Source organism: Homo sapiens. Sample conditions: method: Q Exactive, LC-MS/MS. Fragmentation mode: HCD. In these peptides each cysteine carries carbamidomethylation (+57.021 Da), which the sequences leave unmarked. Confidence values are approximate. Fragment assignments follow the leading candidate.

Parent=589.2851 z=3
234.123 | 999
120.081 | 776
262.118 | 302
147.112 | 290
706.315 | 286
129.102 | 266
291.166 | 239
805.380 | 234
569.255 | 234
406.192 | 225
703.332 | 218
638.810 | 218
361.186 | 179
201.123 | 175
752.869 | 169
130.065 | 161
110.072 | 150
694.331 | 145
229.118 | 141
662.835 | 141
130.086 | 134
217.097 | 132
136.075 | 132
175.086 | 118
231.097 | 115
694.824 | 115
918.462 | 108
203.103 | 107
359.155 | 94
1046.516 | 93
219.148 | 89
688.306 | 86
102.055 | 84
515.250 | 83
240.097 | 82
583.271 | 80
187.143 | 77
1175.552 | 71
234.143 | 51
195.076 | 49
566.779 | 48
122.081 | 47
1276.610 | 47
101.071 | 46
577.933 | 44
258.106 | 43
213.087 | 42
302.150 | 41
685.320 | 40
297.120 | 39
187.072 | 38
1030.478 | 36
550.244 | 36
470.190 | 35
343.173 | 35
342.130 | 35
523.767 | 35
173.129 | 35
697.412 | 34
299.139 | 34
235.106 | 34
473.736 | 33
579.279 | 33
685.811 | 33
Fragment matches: 147.11 y1 +K, 234.14 y2 +S, 291.17 y3 +G, 406.19 y4 +N[Deamidated], 569.26 y5 +Y, 706.32 y6 +H, 805.38 y7 +V, 918.46 y8 +I, 1046.52 y9 +Q, 523.77 y9²⁺, 1175.55 y10 +E, 1276.61 y11 +T, 638.81 y11²⁺, 703.33 y12²⁺ +E, 752.87 y13²⁺ +V, 262.12 b2 +NF, 361.19 b3 +V, 129.10 y1-H2O, 130.09 y1-NH3, 688.31 y6-H2O, 515.25 y9-NH3²⁺, 579.28 y10-H2O²⁺, 694.33 y12-H2O²⁺, 694.82 y12-NH3²⁺, 343.17 b3-H2O, 234.12 a2, 583.27 p-H2O³⁺, 201.12 internal VE-CO, 203.10 internal ET-CO, 213.09 internal ET-H2O, 229.12 internal VE, 231.10 internal ET, 240.10 internal EQ-H2O, 258.11 internal EQ, 359.16 internal TEQ, 101.07 imm(Q), 102.06 imm(E), 110.07 imm(H), 120.08 imm(F), 136.08 imm(Y)
Candidate: NFVETEQIVHYN[Deamidated]GSK
Assignment confidence: firm
Mods: deamidation on N12; Molecular formula: C78H116N20O27; Monoisotopic mass: 1764.8319 Da; Precursor error: +0.9 ppm; Bonds covered: 13 of 14; Source protein: Phosphatidylinositol-3-phosphatase SAC1 (SACM1L, Q9NTJ5); Protein's organism: Homo sapiens; Residues whose order the peaks leave open: N1-F2